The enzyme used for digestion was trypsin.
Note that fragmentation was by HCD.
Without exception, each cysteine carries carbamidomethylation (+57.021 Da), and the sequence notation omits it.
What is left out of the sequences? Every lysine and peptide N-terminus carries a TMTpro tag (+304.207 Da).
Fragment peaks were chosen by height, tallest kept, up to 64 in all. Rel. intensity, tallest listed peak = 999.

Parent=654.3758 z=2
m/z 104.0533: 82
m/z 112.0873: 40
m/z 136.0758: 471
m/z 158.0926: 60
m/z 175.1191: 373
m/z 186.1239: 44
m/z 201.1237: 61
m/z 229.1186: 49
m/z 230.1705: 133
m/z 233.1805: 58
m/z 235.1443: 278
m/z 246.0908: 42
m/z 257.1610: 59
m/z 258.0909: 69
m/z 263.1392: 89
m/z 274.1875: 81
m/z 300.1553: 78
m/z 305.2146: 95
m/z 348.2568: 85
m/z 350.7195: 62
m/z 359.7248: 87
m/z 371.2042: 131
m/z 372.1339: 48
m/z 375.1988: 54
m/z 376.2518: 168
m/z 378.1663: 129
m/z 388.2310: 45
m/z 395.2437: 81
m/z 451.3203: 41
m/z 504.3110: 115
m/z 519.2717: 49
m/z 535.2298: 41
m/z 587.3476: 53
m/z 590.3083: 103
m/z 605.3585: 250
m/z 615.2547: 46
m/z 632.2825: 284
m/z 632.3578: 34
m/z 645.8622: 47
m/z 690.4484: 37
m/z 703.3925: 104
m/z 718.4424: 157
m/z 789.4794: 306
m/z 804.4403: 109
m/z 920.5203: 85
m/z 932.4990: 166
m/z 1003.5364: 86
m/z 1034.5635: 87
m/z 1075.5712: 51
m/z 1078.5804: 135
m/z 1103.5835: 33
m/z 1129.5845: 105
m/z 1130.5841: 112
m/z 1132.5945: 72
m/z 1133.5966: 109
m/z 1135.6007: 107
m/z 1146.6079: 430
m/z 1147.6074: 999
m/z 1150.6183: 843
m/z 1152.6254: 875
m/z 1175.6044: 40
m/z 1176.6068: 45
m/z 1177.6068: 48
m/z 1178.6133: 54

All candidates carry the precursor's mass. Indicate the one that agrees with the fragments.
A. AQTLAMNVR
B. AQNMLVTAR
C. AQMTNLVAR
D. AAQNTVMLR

Candidate A.

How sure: 99%
Annotation: 104.0533 immonium M, 112.0873 immonium R-NH3, 158.0926 y1-NH3, 175.1191 y1, 257.1610 y2-NH3, 274.1875 y2, 305.2146 whole tag, 348.2568 a1, 371.2042 y3-NH3, 376.2518 b1, 388.2310 y3, 504.3110 b2, 519.2717 y4, 587.3476 b3-H2O, 590.3083 y5, 605.3585 b3, 645.8622 p-NH3++, 690.4484 a4, 703.3925 y6, 718.4424 b4, 789.4794 b5, 804.4403 y7, 920.5203 b6, 932.4990 y8, 1034.5635 b7